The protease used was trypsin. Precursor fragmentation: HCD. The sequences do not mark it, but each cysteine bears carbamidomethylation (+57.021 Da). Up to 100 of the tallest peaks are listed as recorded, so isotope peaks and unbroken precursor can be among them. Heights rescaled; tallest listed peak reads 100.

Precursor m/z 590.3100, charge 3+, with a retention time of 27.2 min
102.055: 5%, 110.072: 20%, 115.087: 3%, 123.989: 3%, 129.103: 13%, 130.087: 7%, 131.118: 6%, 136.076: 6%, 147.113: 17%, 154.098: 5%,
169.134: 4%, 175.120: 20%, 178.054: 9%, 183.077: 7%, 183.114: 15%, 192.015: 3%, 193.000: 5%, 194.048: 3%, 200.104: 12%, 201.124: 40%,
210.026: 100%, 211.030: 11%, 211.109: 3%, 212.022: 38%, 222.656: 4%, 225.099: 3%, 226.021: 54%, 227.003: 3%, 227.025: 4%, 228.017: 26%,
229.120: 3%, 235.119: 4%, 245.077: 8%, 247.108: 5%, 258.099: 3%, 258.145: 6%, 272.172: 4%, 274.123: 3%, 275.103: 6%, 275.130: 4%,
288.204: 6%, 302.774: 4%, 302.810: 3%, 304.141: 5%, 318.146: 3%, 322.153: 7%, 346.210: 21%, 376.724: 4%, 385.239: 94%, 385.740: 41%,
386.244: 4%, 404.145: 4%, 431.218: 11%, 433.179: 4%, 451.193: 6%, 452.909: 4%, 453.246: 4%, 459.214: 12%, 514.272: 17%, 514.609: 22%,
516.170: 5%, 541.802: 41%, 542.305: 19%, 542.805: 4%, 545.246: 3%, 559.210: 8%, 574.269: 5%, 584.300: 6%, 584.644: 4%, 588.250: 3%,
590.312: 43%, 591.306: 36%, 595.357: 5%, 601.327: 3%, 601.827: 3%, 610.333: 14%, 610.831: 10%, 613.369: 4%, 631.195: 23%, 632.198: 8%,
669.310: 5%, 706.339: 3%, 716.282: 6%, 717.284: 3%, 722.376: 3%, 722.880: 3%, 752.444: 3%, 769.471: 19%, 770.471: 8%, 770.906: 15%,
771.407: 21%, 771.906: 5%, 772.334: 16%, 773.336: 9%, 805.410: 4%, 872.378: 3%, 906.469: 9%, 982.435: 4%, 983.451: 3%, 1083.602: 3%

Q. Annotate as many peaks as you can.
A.
  175.120 y1+ +R
  222.656 y3++ +LR
  769.471 y6+ +PVE
  385.239 y6++
  541.802 y9++ +PTD
  610.333 y10++ +H
  722.376 y12++ +SH
  770.906 y13++ +P
  514.272 y13+++
  229.120 b2+ +EV
  752.444 y6-NH3+
  376.724 y6-NH3++
  601.327 y10-H2O++
  211.109 b2-H2O+
  669.310 b6-H2O+
  982.435 b9-H2O+
  102.055 a1+
  201.124 a2+
  584.300 precursor-H2O+++
  590.312 precursor+++
  304.141 int. PSH-H2O
  322.153 int. PSH
  451.193 int. HPTD
  459.214 int. PSHH
  595.357 int. PVELR
  110.072 immonium H
  385.740 y6++ isotope
  386.244 y6++ 2nd isotope
  514.609 y13+++ isotope
  542.305 y9++ isotope
  542.805 y9++ 2nd isotope
  601.827 y10-H2O++ isotope
  610.831 y10++ isotope
  722.880 y12++ isotope
  770.471 y6+ isotope
  771.407 y13++ isotope
  771.906 y13++ 2nd isotope

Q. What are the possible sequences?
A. EVPSHHPTDPVELRR, 99%